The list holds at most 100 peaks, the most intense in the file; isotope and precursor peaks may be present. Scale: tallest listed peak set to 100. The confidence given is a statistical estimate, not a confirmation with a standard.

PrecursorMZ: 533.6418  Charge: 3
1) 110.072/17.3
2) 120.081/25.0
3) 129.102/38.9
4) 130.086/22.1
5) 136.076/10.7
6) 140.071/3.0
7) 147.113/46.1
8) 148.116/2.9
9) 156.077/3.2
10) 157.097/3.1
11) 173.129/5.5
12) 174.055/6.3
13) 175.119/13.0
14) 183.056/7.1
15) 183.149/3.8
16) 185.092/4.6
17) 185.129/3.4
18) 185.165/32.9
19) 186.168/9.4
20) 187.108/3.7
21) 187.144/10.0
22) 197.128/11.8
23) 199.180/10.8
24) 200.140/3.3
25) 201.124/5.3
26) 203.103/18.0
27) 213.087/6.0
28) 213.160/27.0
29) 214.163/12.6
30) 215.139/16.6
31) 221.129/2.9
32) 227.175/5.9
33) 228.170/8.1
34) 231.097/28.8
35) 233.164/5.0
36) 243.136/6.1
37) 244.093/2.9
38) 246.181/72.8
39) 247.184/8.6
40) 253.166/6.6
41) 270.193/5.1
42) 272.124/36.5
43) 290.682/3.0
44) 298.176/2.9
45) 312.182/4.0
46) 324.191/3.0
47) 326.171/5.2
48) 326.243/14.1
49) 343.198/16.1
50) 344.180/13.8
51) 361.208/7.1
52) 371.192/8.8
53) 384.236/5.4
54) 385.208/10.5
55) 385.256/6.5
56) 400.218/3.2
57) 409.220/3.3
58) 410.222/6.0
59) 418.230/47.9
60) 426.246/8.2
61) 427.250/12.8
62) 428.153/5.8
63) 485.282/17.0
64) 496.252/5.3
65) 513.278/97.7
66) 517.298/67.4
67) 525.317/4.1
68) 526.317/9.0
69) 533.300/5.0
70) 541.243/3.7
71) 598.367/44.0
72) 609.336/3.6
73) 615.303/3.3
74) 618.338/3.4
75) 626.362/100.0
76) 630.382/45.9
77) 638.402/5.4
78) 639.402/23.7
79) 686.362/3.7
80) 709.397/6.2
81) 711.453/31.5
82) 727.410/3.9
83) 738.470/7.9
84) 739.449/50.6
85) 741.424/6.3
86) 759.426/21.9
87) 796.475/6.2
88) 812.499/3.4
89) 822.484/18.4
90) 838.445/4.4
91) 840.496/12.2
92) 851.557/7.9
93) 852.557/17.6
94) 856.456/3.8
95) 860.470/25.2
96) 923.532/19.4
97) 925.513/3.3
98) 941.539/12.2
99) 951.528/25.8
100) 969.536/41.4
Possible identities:
1) IRNELLTEIVGDVK | 99%
PTMs: none
Calculated monoisotopic mass: 1597.9039 Da
Cleavages seen: 12 of 13
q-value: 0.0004
From protein: Cytochrome b5 reductase 4 isoform X1 (LOC118271835, A0A9R0D826)
Location: 624-637
What each peak is: 129.102: y(1)-18, 130.086: y(1)-17, 147.113: y(1), 148.116: y(1) 13C, 157.097: int(VG), 185.165: int(IV-28), 186.168: int(IV-28) 13C, 187.144: int(LT-28), 197.128: int(LT-18), 199.180: int(LL-28), 203.103: int(TE-28), 213.087: int(TE-18), 213.160: int(IV), 215.139: int(LT), 227.175: int(LL), 228.170: y(2)-18, 231.097: int(TE), 243.136: int(EL), 244.093: int(NE), 246.181: y(2), 247.184: y(2) 13C, 253.166: b(2)-17, 270.193: b(2), 272.124: int(VGD), 343.198: y(3)-18, 344.180: y(3)-17, 361.208: y(3), 371.192: int(VGDV), 384.236: b(3), 385.208: int(IVGD), 400.218: y(4)-18, 418.230: y(4), 485.282: a(4), 496.252: b(4)-17, 513.278: b(4), 517.298: y(5), 598.367: a(5), 609.336: b(5)-17, 626.362: b(5), 630.382: y(6), 711.453: a(6), 739.449: b(6), 759.426: y(7), 812.499: a(7), 822.484: b(7)-18, 840.496: b(7), 860.470: y(8), 941.539: a(8), 951.528: b(8)-18, 969.536: b(8)

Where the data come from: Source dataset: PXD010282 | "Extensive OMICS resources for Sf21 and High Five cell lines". The study covers Spodoptera frugiperda and Trichoplusia ni. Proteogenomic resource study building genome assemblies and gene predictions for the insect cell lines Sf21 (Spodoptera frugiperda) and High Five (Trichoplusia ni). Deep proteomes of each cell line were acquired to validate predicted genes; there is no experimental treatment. Sample details: strain: Sf21; material: cells; extract: tryptic peptides, high pH reversed-phase prefractionated; method: MaxQuant Andromeda peak list, HCD FTMS. Cleaved with trypsin. Fragment m/z values are singly charged equivalents where a charge could be assigned, and as recorded otherwise.